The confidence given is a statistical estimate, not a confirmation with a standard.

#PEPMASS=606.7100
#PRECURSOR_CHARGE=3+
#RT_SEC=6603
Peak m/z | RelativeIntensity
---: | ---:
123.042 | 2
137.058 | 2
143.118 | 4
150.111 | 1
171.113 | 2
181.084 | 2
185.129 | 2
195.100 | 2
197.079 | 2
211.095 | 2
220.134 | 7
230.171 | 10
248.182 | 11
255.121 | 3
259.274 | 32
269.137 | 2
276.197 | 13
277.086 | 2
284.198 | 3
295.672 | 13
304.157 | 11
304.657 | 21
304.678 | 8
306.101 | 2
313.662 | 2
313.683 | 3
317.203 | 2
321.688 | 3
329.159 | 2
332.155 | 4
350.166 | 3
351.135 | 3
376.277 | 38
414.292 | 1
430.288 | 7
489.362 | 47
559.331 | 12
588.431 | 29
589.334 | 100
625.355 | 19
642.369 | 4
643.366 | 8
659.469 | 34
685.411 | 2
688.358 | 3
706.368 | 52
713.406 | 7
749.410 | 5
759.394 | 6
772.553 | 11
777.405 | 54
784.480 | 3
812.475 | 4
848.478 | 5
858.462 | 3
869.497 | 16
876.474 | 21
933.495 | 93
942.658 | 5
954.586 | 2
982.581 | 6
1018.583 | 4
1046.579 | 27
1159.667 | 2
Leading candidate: [TMT6plex]-SLEM[Oxidation]AVGLLAVLK[TMT6plex], probability 99%
Formula: C77[13C]8H150N16[15N]2O22S; Calculated mass: 1817.1102 Da; Matched intensity: 64%; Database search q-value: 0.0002; Source protein: Dimodular nonribosomal peptide synthase (dhbF, P45745); Stretches of unproven order: none
Fragment annotation: y1 +K[TMT6plex] 376.277, y2 +L 489.362, y3 +V 588.431, y4 +A 659.469, y5 +L 772.553, y7 +GL 942.658, b1 +[TMT6plex]-S 317.203, b2 +L 430.288, b3 +E 559.331, b4 +M[Oxidation] 706.368, b5 +A 777.405, b6 +V 876.474, b7 +G 933.495, b8 +L 1046.579, b9 +L 1159.667, b4-CH4SO 642.369, b4-H2O 688.358, b5-CH4SO 713.406, b5-H2O 759.394, b6-CH4SO 812.475, b6-H2O 858.462, b7-CH4SO 869.497, b8-CH4SO 982.581, a5 749.410, a6 848.478, a8 1018.583, internal-AV-CO 143.118, internal-AV 171.113, internal-LA 185.129, internal-EM[Oxidation] 277.086, internal-GLL 284.198, whole tag 230.171

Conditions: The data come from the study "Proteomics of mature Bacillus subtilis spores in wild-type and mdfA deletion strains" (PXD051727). Organism of origin: Bacillus subtilis PY79. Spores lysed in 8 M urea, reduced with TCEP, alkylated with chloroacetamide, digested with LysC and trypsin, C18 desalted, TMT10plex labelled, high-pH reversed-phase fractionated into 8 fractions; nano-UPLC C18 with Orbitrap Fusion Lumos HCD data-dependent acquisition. Experimental condition: strain: PY79; material: mature spores; extract: high pH reversed-phase peptide fraction; fraction: 8. The digest was prepared with trypsin.